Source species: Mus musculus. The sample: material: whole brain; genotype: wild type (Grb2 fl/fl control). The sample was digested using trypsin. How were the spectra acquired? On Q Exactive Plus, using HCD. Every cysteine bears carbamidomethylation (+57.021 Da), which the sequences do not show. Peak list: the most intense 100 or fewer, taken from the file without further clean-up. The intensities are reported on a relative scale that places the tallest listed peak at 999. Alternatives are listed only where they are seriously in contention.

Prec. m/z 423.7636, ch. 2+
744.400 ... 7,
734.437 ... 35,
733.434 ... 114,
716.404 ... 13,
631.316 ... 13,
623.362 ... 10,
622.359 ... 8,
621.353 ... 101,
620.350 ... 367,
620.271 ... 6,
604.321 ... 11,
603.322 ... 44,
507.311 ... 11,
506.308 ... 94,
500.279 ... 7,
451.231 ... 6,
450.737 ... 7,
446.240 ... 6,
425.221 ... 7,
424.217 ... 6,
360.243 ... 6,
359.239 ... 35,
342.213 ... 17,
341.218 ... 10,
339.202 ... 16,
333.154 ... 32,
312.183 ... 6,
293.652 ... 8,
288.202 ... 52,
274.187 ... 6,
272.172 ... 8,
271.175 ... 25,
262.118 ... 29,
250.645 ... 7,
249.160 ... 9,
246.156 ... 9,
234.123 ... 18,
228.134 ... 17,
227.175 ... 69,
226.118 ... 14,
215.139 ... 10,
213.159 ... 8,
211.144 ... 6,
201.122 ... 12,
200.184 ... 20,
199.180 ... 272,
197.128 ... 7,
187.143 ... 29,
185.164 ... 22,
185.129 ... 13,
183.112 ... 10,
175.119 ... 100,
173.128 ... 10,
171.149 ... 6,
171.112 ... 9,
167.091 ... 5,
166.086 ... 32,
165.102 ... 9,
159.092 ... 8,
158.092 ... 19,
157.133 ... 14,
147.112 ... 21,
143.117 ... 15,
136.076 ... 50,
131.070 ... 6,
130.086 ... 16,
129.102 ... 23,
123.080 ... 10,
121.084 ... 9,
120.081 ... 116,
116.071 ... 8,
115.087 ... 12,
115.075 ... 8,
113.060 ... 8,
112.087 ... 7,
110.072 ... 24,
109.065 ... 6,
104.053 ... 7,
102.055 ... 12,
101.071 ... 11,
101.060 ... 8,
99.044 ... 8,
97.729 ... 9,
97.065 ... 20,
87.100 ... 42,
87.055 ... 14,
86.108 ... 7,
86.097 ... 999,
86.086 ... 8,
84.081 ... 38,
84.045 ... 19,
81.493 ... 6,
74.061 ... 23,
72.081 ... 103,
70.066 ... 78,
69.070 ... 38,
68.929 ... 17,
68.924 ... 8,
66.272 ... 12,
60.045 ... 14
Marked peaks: 175.12 [y1]; 288.20 [y2]; 359.24 [y3]; 506.31 [y4]; 620.35 [y5]; 733.43 [y6]; 227.18 [b2]; 341.22 [b3]; 158.09 [y1-NH3]; 271.18 [y2-NH3]; 342.21 [y3-NH3]; 603.32 [y5-NH3]; 716.40 [y6-NH3]; 199.18 [a2]; 157.13 [AL-CO internal]; 185.13 [AL internal]; 228.13 [LN internal]; 234.12 [NF-CO internal]; 262.12 [NF internal]; 333.15 [NFA internal]; 446.24 [LNFA internal]; 86.10 [imm(L/I)]; 87.06 [imm(N)]; 112.09 [imm(R-NH3)]; 120.08 [imm(F)]; 87.10 [imm(L/I) isotope]; 121.08 [imm(F) isotope]; 200.18 [a2 isotope]; 360.24 [y3 isotope]; 507.31 [y4 isotope]; 604.32 [y5-NH3 isotope]; 621.35 [y5 isotope]; 622.36 [y5 2nd isotope]; 734.44 [y6 isotope]
Sequences that fit:
1. ILNFALR [secure, 99%]
Formula: C40H67N11O9 | Bonds covered: 6 of 6 | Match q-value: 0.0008 | Source protein: Alanine--tRNA ligase, cytoplasmic (Aars1, Q8BGQ7) | Position in protein: 610-616 | Species: Mus musculus | Observed mass: 845.513 Da | Specificity: one end was not made by the enzyme | Order not shown by the fragments: none